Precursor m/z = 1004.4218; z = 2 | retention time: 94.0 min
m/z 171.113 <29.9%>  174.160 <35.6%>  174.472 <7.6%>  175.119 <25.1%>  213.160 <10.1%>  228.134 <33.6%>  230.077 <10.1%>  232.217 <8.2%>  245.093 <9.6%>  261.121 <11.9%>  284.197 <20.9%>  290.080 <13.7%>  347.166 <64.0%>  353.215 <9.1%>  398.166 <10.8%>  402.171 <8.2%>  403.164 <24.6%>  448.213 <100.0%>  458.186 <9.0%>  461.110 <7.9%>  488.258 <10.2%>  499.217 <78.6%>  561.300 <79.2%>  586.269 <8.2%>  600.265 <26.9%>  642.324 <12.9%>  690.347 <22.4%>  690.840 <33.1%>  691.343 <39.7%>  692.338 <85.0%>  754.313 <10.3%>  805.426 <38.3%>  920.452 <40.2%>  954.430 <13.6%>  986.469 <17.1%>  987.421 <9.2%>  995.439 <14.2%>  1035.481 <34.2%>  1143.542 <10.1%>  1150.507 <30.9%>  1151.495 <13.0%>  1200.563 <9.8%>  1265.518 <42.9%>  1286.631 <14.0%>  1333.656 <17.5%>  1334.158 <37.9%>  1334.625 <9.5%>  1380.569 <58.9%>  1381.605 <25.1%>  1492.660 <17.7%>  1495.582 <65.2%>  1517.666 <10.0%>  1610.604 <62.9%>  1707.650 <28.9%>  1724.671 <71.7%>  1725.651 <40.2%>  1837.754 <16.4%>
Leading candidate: GIINDDDDDDDLMLTGDR [0.99]
Mods: none | Formula: C79H126N22O37S | Theoretical neutral mass: 2006.8375 Da | Mass error: -4.2 ppm | Matched intensity: 60% | Backbone bonds with an ion: 15 of 17 | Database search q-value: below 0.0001 | Measured neutral mass: 2006.829 Da | Order taken from the database: G1-I2, G16-D17
Matched peaks:
m/z 171.113 <29.9%>[b2]  174.160 <35.6%>[n/a]  174.472 <7.6%>[n/a]  175.119 <25.1%>[y1]  213.160 <10.1%>[n/a]  228.134 <33.6%>[int. IN]  230.077 <10.1%>[int. ND]  232.217 <8.2%>[n/a]  245.093 <9.6%>[n/a]  261.121 <11.9%>[n/a]  284.197 <20.9%>[b3]  290.080 <13.7%>[n/a]  347.166 <64.0%>[y3]  353.215 <9.1%>[n/a]  398.166 <10.8%>[n/a]  402.171 <8.2%>[n/a]  403.164 <24.6%>[n/a]  448.213 <100.0%>[y4]  458.186 <9.0%>[int. INDD]  461.110 <7.9%>[n/a]  488.258 <10.2%>[n/a]  499.217 <78.6%>[n/a]  561.300 <79.2%>[y5]  586.269 <8.2%>[n/a]  600.265 <26.9%>[n/a]  642.324 <12.9%>[n/a]  690.347 <22.4%>[n/a]  690.840 <33.1%>[n/a]  691.343 <39.7%>[n/a]  692.338 <85.0%>[y6]  754.313 <10.3%>[n/a]  805.426 <38.3%>[y7]  920.452 <40.2%>[y8]  954.430 <13.6%>[n/a]  986.469 <17.1%>[n/a]  987.421 <9.2%>[n/a]  995.439 <14.2%>[parent-H2O^2]  1035.481 <34.2%>[y9]  1143.542 <10.1%>[n/a]  1150.507 <30.9%>[y10]  1151.495 <13.0%>[n/a]  1200.563 <9.8%>[n/a]  1265.518 <42.9%>[y11]  1286.631 <14.0%>[n/a]  1333.656 <17.5%>[n/a]  1334.158 <37.9%>[n/a]  1334.625 <9.5%>[n/a]  1380.569 <58.9%>[y12]  1381.605 <25.1%>[n/a]  1492.660 <17.7%>[n/a]  1495.582 <65.2%>[y13]  1517.666 <10.0%>[n/a]  1610.604 <62.9%>[y14]  1707.650 <28.9%>[y15-NH3]  1724.671 <71.7%>[y15]  1725.651 <40.2%>[n/a]  1837.754 <16.4%>[y16]

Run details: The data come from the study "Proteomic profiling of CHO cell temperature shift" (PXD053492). The sample is from Cricetulus griseus. Sample details: strain: CHO-K1 (monoclonal antibody producing); material: cells; medium: SFM-II; treatment: 37 °C (no shift). Proteolytic enzyme: trypsin. Acquired on Orbitrap Eclipse with HCD.